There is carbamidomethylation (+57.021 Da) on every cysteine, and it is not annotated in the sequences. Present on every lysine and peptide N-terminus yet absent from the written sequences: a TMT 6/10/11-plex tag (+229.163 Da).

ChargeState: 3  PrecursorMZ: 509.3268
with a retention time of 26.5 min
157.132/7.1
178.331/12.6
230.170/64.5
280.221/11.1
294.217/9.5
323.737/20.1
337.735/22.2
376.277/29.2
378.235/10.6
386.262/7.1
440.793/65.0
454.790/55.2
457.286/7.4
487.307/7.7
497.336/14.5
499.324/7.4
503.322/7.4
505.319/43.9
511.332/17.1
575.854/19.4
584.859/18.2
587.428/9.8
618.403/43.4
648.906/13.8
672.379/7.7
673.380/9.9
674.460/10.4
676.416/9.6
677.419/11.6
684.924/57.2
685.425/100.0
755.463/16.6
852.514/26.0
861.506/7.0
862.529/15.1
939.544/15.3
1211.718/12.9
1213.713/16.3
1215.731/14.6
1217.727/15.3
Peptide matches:
* KSPHLEK (confidence 99%)
PTMs: only the fixed ones
Calculated mass: 1524.9596 Da
Precursor mass error: -0.7 ppm
Explained intensity: 48%
Source protein: RNA cytosine C(5)-methyltransferase NSUN2 (NSUN2, Q08J23)
Residues: 138-144
Taxon: Homo sapiens
What each peak is: {"whole tag": 230.170, "b_1++": 294.217, "b_2++": 337.735, "y_1": 376.277, "y_4++": 378.235, "b_3++": 386.262, "b_4++": 454.790, "y_2-H2O": 487.307, "precursor-H2O+++": 503.322, "y_2": 505.319, "b_5++": 511.332, "b_6++": 575.854, "b_1": 587.428, "y_3": 618.403, "b_2": 674.460, "y_4": 755.463, "y_5": 852.514, "y_6": 939.544}

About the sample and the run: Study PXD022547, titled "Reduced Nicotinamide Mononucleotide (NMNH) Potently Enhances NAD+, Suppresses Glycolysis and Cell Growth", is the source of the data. Sample: Homo sapiens. Sample details: material: cultured cells. Cleavage enzyme: trypsin. Spectra were recorded on Orbitrap Fusion Lumos using HCD fragmentation.